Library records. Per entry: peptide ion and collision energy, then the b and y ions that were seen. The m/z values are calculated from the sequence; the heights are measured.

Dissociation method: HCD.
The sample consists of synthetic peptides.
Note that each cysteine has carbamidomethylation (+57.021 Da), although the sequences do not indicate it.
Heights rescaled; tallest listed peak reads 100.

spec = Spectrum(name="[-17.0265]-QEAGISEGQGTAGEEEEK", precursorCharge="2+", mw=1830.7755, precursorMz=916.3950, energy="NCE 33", x=[147.113, 241.082, 276.155, 312.119, 369.140, 405.198, 482.225, 534.241, 569.257, 663.283, 720.305, 791.342, 892.389, 940.401, 949.411, 1077.469, 1134.491, 1263.534, 1350.566], rel_int=[13, 7, 12, 65, 100, 10, 25, 23, 17, 6, 40, 31, 11, 4, 47, 6, 49, 15, 48], assignment=["y1", "b2", "y2", "b3", "b4", "y3", "b5", "y4", "b6", "y5", "y6", "y7", "y8", "b10", "y9", "y10", "y11", "y12", "y13"])

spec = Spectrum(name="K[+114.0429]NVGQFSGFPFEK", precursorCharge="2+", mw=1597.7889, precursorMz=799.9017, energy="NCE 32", x=[147.113, 276.155, 357.188, 423.224, 456.257, 513.278, 520.277, 641.337, 667.345, 724.366, 788.405, 811.398, 875.437, 932.458, 958.467, 1079.527, 1086.526, 1143.547, 1242.615, 1356.658, 1452.691], rel_int=[7, 15, 14, 10, 23, 4, 100, 5, 7, 14, 3, 21, 1, 5, 20, 10, 7, 43, 24, 11, 1], assignment=["y1", "y2", "b2", "y3", "b3", "b4", "y4", "b5", "y5", "y6", "b6", "y7", "b7", "b8", "y8", "b9", "y9", "y10", "y11", "y12", "b12"])

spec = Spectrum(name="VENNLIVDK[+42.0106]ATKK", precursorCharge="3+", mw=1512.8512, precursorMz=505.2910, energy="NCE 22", x=[147.113, 229.118, 416.250, 472.792, 529.334, 570.288, 586.356, 643.377, 707.899, 732.425, 831.493, 944.578], rel_int=[2, 18, 2, 3, 3, 3, 4, 100, 71, 3, 5, 2], assignment=["y1", "b2", "y7^2", "y8^2", "y9^2", "b5", "y10^2", "y11^2", "y12^2", "y6", "y7", "y8"])

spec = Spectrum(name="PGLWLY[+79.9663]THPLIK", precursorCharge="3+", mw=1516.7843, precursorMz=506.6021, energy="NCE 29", x=[147.113, 155.081, 235.670, 260.197, 268.166, 304.200, 354.724, 373.281, 454.245, 470.334, 476.239, 524.736, 532.781, 567.329, 573.263, 607.393, 625.820, 629.805, 682.362, 686.347, 708.440, 710.873, 810.359, 911.406, 951.470, 1048.465, 1064.554, 1250.633], rel_int=[46, 78, 5, 25, 51, 6, 4, 4, 22, 100, 16, 33, 35, 22, 6, 17, 82, 37, 18, 24, 26, 34, 5, 11, 57, 17, 53, 5], assignment=["y1", "b2", "y4^2", "y2", "b3", "y5^2", "y6^2", "y3", "b4", "y4", "y7^2", "b8^2", "y8^2", "b5", "b9^2", "y5", "y9^2", "b10^2", "y10^2", "b11^2", "y6", "y11^2", "b6", "b7", "y7", "b8", "y8", "y9"])

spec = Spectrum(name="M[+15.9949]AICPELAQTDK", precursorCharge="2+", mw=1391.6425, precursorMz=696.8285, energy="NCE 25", x=[147.113, 219.080, 262.140, 332.164, 363.187, 451.235, 491.246, 492.194, 531.250, 562.283, 587.792, 675.367, 718.290, 804.410, 831.374, 901.463, 1030.470, 1061.493, 1174.577, 1245.614], rel_int=[1, 40, 1, 63, 5, 5, 5, 16, 14, 8, 5, 6, 1, 4, 2, 95, 1, 100, 30, 6], assignment=["y1", "b2", "y2", "b3", "y3", "y8^2", "y4", "b4", "y9^2", "y5", "y10^2", "y6", "b6", "y7", "b7", "y8", "b9", "y9", "y10", "y11"])

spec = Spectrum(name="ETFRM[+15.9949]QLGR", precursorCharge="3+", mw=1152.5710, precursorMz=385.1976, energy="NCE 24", x=[173.116, 175.119, 231.098, 232.140, 310.663, 345.224, 388.713, 462.248, 473.283, 512.771, 620.318], rel_int=[2, 10, 4, 100, 3, 77, 68, 83, 25, 26, 11], assignment=["y3^2", "y1", "b2", "y2", "y5^2", "y3", "y6^2", "y7^2", "y4", "y8^2", "y5"])

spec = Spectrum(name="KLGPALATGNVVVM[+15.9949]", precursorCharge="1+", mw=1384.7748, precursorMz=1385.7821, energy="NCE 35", x=[166.053, 242.186, 265.122, 299.208, 364.190, 467.298, 580.382, 651.419, 752.466, 806.408, 809.488, 923.531, 1022.599, 1087.582, 1121.668, 1144.603, 1220.736], rel_int=[9, 4, 13, 4, 8, 19, 58, 82, 44, 4, 17, 57, 100, 5, 91, 7, 65], assignment=["y1", "b2", "y2", "b3", "y3", "b5", "b6", "b7", "b8", "y8", "b9", "b10", "b11", "y11", "b12", "y12", "b13"])

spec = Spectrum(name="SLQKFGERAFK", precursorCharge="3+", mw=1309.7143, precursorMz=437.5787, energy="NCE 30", x=[147.113, 183.113, 201.123, 261.163, 294.181, 329.182, 354.195, 427.730, 473.759, 491.777, 509.277, 521.319, 555.806, 582.812, 604.345, 612.348, 650.362, 661.367, 707.383, 854.452], rel_int=[72, 9, 53, 5, 9, 9, 9, 51, 12, 100, 5, 7, 74, 7, 5, 16, 5, 2, 44, 79], assignment=["y1", "y3^2", "b2", "y4^2", "y2", "b3", "y6^2", "y7^2", "b8^2", "y8^2", "b9^2", "y4", "y9^2", "b10^2", "b5", "y10^2", "y5", "b6", "y6", "y7"])

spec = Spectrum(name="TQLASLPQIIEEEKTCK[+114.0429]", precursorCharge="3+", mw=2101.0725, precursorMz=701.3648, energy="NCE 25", x=[230.114, 261.156, 343.198, 414.235, 421.186, 501.267, 522.234, 575.774, 614.351, 632.316, 650.329, 696.345, 744.872, 779.372, 801.414, 839.462, 844.930, 880.448, 908.414, 936.990, 952.546, 1037.457, 1150.541, 1263.625, 1488.736], rel_int=[100, 14, 26, 7, 8, 3, 7, 6, 11, 3, 8, 6, 97, 12, 18, 13, 22, 59, 17, 82, 7, 43, 30, 9, 18], assignment=["b2", "y1", "b3", "b4", "y2", "b5", "y3", "y8^2", "b6", "y9^2", "y4", "y10^2", "y11^2", "y5", "y12^2", "b8", "y13^2", "y14^2", "y6", "y15^2", "b9", "y7", "y8", "y9", "y11"])

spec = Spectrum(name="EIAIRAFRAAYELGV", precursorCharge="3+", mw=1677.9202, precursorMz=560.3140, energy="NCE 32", x=[118.086, 175.108, 243.134, 288.192, 479.285, 550.322, 631.854, 683.385, 696.375, 718.904, 752.917, 781.428], rel_int=[25, 41, 1, 3, 2, 1, 8, 5, 100, 13, 24, 44], assignment=["y1", "y2", "b2", "y3", "b8^2", "b10^2", "b11^2", "y12^2", "b12^2", "y13^2", "b13^2", "b14^2"])